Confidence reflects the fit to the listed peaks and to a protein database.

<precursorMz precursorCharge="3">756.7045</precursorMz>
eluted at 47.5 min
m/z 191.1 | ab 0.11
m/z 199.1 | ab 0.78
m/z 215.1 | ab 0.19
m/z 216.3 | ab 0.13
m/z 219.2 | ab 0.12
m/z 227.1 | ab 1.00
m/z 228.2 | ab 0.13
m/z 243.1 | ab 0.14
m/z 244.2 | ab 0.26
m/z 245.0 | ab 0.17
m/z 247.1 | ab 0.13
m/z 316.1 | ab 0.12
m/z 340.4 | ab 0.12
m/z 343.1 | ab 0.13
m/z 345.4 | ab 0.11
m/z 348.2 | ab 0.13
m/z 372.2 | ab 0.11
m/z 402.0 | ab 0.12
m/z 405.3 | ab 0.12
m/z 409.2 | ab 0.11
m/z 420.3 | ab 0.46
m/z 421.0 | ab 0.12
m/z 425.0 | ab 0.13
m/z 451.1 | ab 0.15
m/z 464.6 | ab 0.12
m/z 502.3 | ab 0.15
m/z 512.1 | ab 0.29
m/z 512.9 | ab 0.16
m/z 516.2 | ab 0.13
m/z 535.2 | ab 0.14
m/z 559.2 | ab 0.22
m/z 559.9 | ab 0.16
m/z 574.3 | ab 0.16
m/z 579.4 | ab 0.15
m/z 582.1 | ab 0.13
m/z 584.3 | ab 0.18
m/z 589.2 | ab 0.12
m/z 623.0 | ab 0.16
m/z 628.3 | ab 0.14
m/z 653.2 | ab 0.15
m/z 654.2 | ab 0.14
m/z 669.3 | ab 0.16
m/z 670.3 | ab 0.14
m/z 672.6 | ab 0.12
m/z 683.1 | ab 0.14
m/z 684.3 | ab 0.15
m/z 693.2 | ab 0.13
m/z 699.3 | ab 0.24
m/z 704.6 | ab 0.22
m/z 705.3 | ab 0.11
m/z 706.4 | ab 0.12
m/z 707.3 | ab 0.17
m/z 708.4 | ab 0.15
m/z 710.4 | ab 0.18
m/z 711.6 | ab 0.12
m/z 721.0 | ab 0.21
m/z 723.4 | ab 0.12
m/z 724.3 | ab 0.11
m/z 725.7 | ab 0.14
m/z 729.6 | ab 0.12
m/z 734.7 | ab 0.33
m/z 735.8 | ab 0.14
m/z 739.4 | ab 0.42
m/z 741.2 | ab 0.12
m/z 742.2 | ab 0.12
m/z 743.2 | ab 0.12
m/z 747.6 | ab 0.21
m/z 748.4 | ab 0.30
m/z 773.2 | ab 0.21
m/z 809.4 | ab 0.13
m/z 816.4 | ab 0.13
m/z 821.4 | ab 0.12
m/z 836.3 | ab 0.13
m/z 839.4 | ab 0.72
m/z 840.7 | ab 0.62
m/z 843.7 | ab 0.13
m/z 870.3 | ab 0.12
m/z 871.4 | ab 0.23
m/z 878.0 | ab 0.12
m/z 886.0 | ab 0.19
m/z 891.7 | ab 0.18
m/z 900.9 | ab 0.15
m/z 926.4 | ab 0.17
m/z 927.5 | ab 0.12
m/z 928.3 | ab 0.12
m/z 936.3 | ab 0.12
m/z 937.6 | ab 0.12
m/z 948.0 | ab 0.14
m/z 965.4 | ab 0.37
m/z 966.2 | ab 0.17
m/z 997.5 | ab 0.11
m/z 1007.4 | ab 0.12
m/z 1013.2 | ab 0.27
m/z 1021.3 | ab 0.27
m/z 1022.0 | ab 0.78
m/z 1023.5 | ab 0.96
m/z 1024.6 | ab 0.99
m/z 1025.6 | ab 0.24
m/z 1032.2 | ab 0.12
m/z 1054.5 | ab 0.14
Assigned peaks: 199.1 a2 | 227.1 b2 | 420.3 y8^2 | 734.7 y14^2 | 742.2 y7 | 839.4 y8 | 926.4 y9 | 927.5 y9 isotope | 928.3 b8 | 965.4 y18^2 | 997.5 b9-H2O | 1023.5 y10
Plausible peptides:
1) LLLEEDSQSTEPSPGLNSSHK (0.99)
PTMs: none | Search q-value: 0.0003 | Neutral mass: 2267.092 Da

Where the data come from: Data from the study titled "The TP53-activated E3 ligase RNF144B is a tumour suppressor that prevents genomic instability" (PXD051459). The sample derives from Mus musculus. Proteolysis was carried out with trypsin. Recorded with HCD fragmentation (instrument: Orbitrap Eclipse). Fragment masses are of low resolution, good to about 0.5 m/z.